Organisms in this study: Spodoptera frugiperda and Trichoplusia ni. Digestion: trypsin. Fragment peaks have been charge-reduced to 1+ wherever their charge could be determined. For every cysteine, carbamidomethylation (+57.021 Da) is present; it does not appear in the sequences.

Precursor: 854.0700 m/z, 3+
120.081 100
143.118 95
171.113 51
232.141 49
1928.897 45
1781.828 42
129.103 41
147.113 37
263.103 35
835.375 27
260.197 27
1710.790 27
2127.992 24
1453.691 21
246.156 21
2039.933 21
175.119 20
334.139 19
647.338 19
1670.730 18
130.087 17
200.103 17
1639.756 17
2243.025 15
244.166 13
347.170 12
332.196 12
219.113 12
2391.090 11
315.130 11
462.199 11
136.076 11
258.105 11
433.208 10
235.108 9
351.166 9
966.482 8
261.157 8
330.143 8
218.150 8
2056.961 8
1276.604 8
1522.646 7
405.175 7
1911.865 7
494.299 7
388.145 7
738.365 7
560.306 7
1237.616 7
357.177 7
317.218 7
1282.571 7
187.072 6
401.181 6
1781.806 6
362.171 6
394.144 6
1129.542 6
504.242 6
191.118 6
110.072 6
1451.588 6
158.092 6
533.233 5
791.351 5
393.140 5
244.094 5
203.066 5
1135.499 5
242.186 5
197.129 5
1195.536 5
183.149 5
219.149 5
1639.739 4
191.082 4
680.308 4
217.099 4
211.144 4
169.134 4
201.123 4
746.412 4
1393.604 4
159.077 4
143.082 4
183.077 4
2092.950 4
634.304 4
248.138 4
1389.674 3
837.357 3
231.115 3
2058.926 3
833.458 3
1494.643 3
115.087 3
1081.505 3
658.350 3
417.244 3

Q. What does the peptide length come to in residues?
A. Residues: 24.

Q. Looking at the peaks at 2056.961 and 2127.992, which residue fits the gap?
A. The residue mass of alanine (A) is 71.037, which matches the gap of 71.031.

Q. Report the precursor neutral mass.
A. 2559.188 Da, from (m/z − 1.00728) × 3.

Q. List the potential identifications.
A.
* AVFDAQFAAADTDRDGYVSGNEIK	99%

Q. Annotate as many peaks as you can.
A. 115.087 internal-AA-CO; 120.081 Imm-F; 129.103 y1-H2O+; 130.087 y1-NH3+; 136.076 Imm-Y; 143.082 internal-AA; 143.118 a2+; 147.113 y1+; 159.077 internal-DA-CO; 171.113 b2+; 187.072 internal-DA; 191.118 internal-FA-CO; 200.103 internal-AQ; 219.113 internal-FA; 235.108 internal-FD-CO; 242.186 y2-H2O+; 244.094 internal-NE; 260.197 y2+; 263.103 internal-FD; 315.130 internal-DAQ; 334.139 internal-FDA; 347.170 internal-AQF; 357.177 internal-NEI; 362.171 internal-VFD; 388.145 internal-SGNE; 433.208 b4+; 462.199 internal-FDAQ; 504.242 b5+; 560.306 y5+; 647.338 y6+; 966.482 y9+; 1081.505 y10+; 1195.536 y22++; 1237.616 y11+; 1453.691 y13+; 1639.756 y15+; 1710.790 y16+; 1781.828 y17+; 1911.865 y18-NH3+; 1928.897 y18+; 2056.961 y19+; 2127.992 y20+; 2243.025 y21+